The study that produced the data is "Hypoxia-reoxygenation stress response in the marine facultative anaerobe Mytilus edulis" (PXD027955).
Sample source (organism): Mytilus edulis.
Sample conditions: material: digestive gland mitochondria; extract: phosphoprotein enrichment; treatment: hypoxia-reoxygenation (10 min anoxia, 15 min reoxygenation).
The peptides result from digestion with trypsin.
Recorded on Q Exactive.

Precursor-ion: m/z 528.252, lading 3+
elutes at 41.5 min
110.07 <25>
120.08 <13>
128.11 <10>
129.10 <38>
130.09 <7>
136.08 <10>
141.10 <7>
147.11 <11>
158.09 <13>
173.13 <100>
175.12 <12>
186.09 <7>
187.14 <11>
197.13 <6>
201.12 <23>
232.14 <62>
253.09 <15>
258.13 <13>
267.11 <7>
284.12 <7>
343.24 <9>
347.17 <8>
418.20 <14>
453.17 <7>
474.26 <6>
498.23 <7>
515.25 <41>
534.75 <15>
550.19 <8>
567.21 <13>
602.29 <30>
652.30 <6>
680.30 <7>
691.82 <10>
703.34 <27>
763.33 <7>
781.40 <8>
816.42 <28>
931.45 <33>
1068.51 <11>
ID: TVNAEHDLTSPADGR
Reliability: 0.99
Modified residues: none; Protein's organism: Mytilus edulis; Neutral mass: 1581.734 Da
Explained peaks:
110.07	immonium H
158.09	y1-NH3
173.13	a2
175.12	y1
186.09	internal-NA
201.12	b2
232.14	y2
253.09	internal-HD
258.13	y5++
267.11	internal-EH
284.12	internal-PAD
347.17	y3
418.20	y4
453.17	internal-AEHD
534.75	b10++
602.29	y6
652.30	b6
691.82	y13++
703.34	y7
816.42	y8
931.45	y9